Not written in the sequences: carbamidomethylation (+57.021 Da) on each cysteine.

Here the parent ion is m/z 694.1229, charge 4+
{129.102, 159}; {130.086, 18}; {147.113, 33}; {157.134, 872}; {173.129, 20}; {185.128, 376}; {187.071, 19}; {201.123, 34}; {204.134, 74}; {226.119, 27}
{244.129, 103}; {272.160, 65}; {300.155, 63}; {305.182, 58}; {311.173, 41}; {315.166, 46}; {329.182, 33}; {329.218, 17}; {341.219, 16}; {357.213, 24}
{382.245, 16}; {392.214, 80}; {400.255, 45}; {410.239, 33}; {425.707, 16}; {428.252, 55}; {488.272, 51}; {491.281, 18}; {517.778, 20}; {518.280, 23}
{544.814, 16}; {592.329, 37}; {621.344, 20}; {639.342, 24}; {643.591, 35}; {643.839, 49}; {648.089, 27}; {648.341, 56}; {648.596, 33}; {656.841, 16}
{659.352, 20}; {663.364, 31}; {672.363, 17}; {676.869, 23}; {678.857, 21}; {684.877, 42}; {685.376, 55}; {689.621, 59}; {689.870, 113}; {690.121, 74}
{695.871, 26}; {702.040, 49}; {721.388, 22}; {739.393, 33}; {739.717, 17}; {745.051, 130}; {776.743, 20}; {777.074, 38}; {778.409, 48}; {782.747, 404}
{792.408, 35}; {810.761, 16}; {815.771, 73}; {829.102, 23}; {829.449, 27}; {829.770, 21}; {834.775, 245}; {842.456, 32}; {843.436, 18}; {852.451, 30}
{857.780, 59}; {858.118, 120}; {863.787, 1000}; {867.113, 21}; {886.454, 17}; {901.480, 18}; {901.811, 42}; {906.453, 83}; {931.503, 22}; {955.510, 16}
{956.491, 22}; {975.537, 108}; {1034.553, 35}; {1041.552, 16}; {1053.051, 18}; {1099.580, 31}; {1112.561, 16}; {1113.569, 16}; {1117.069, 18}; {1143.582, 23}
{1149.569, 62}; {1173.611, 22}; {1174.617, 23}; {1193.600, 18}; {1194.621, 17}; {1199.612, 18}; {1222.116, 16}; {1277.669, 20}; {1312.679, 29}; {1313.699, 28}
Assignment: ALSGVLEQDRVQSLKDKNEATVSTGK, very high
Elemental formula: C116H201N35O43
From protein: HBS1-like protein (HBS1L, Q9Y450)
Measured neutral mass: 2772.462 Da
Order taken from the database: D9-Q12, S13-L14
Peaks accounted for: {"129.102": "y1-H2O+", "130.086": "y1-NH3+", "147.113": "y1+", "157.134": "a2+", "173.129": "int(LS-CO)", "185.128": "b2+", "201.123": "int(LS)", "204.134": "y2+", "244.129": "int(KD)", "272.160": "b3+", "305.182": "y3+", "311.173": "b4-H2O+", "315.166": "int(VQS)", "329.182": "b4+", "329.218": "int(SLK)", "357.213": "int(LKD)", "392.214": "y4+", "400.255": "a5+", "410.239": "b5-H2O+", "428.252": "b5+", "491.281": "y5+", "517.778": "y10++", "518.280": "y10++ M+1", "592.329": "y6+", "639.342": "y12++", "648.089": "y24++++", "648.341": "y24++++ M+1", "648.596": "y24++++ M+2", "659.352": "y18+++", "663.364": "y7+", "689.621": "precursor-H2O++++", "689.870": "precursor-NH3++++", "690.121": "precursor-NH3++++ M+1", "702.040": "y19+++", "739.393": "y14++", "745.051": "y20+++", "782.747": "y21+++", "792.408": "y8+", "815.771": "y22+++", "834.775": "y23+++", "863.787": "y24+++", "901.480": "y25+++", "901.811": "y25+++ M+1", "906.453": "y9+", "1034.553": "y10+", "1117.069": "y20++", "1149.569": "y11+", "1173.611": "y21++", "1277.669": "y12+"}

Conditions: Biological source: Homo sapiens. The sample: extract: whole proteome; method: triplex SILAC (light/medium/heavy), basic reversed-phase fractionation, Q Exactive; silac mix: light DMSO, medium lenalidomide 1 uM, heavy lenalidomide 10 uM; fraction: 04. Cleaved with trypsin. Fragment ions were generated by HCD.